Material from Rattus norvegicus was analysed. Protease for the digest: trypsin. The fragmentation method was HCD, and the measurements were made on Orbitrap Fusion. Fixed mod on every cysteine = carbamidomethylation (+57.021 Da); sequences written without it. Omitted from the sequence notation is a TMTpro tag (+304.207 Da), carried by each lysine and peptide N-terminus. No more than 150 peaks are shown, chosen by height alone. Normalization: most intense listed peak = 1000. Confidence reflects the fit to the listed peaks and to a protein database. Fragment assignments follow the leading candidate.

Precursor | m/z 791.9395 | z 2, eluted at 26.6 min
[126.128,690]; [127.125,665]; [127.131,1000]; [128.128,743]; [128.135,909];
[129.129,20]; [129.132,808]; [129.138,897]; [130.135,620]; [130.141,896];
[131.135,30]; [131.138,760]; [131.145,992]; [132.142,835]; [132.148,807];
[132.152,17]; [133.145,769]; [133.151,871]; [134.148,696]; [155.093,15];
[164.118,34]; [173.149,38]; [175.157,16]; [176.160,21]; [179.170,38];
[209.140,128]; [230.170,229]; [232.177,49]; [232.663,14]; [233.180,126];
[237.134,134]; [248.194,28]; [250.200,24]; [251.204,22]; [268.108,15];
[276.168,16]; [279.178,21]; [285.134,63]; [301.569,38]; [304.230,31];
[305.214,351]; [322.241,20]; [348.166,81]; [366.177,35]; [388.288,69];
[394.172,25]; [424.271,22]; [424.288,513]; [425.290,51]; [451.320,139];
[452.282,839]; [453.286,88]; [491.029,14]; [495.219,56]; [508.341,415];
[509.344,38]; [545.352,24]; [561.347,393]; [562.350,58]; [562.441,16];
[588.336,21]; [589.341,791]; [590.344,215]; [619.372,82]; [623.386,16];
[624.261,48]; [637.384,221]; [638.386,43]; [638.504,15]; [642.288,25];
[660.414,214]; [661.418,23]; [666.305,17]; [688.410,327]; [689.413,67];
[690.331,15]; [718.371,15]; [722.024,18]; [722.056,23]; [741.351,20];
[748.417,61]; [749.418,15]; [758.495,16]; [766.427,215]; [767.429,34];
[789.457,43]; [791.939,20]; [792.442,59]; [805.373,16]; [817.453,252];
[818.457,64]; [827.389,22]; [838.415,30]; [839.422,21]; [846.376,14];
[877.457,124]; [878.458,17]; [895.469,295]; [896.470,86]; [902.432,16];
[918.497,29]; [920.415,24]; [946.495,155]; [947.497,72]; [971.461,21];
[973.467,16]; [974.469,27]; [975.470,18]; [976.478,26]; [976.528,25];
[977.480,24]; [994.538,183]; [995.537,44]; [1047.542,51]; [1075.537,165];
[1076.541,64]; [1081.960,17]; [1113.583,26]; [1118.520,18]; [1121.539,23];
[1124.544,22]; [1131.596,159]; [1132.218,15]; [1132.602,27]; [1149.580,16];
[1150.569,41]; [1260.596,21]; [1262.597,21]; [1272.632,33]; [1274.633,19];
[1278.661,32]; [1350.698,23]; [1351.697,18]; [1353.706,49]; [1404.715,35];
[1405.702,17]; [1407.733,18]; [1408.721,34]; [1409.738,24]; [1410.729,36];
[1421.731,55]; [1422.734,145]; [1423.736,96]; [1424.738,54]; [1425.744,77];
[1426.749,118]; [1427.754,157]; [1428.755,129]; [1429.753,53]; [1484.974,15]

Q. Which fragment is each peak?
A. 451.320 -> y1 | 508.341 -> y2 | 637.384 -> y3 | 766.427 -> y4 | 895.469 -> y5 | 994.538 -> y6 | 1131.596 -> y7 | 452.282 -> b1 | 589.341 -> b2 | 688.410 -> b3 | 817.453 -> b4 | 946.495 -> b5 | 1075.537 -> b6 | 619.372 -> y3-H2O | 748.417 -> y4-H2O | 877.457 -> y5-H2O | 976.528 -> y6-H2O | 1113.583 -> y7-H2O | 424.288 -> a1 | 561.347 -> a2 | 660.414 -> a3 | 789.457 -> a4 | 918.497 -> a5 | 1047.542 -> a6 | 791.939 -> precursor 2+ | 209.140 -> HV-CO internal | 237.134 -> HV internal | 348.166 -> HVE-H2O internal | 366.177 -> HVE internal | 495.219 -> HVEE internal | 305.214 -> tag ion | 126.128 -> reporter ion | 127.125 -> reporter ion | 127.131 -> reporter ion | 128.128 -> reporter ion | 128.135 -> reporter ion | 129.129 -> reporter ion | 129.132 -> reporter ion | 129.138 -> reporter ion | 130.135 -> reporter ion | 130.141 -> reporter ion | 131.135 -> reporter ion | 131.138 -> reporter ion | 131.145 -> reporter ion | 132.142 -> reporter ion | 132.148 -> reporter ion | 132.152 -> reporter ion | 133.145 -> reporter ion | 133.151 -> reporter ion | 134.148 -> reporter ion | 425.290 -> a1 13C | 453.286 -> b1 13C | 509.344 -> y2 13C | 562.350 -> a2 13C | 590.344 -> b2 13C | 638.386 -> y3 13C | 661.418 -> a3 13C | 689.413 -> b3 13C | 749.418 -> y4-H2O 13C | 767.429 -> y4 13C | 818.457 -> b4 13C | 878.458 -> y5-H2O 13C | 896.470 -> y5 13C | 947.497 -> b5 13C | 995.537 -> y6 13C | 1076.541 -> b6 13C | 1132.602 -> y7 13C

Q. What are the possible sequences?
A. FHVEEEGK (confident)